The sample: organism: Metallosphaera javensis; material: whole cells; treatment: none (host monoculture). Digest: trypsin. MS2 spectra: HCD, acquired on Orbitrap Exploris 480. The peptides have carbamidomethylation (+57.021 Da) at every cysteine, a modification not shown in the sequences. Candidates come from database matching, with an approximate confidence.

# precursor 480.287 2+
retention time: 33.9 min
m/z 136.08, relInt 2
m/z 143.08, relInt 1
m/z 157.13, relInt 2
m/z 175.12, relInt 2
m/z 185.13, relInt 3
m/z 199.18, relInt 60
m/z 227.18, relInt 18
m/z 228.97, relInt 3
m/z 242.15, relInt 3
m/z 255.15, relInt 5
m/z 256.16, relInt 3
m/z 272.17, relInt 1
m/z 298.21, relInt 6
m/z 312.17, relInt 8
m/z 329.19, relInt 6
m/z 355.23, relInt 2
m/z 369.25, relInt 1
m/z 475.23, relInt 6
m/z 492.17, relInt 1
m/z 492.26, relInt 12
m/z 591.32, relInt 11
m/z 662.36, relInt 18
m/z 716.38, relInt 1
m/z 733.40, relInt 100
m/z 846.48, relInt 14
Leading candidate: IIAAVYGPR
ID confidence: 99%
Elemental formula: C45H74N12O11
Calculated mass: 958.5600 Da
Bond coverage: 8 of 8
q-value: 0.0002
Measured neutral mass: 958.559 Da
Order not fixed by the main ion series: none
Interpreted peaks:
  136.08 imm Y
  143.08 AA internal
  157.13 IA-28 internal
  175.12 y1
  185.13 IA internal
  199.18 a2
  227.18 b2
  242.15 AAV internal
  255.15 y2-17
  256.16 IAA internal
  272.17 y2
  298.21 b3
  312.17 y3-17
  329.19 y3
  355.23 IAAV internal
  369.25 b4
  475.23 y4-17
  492.26 y4
  591.32 y5
  662.36 y6
  733.40 y7
  846.48 y8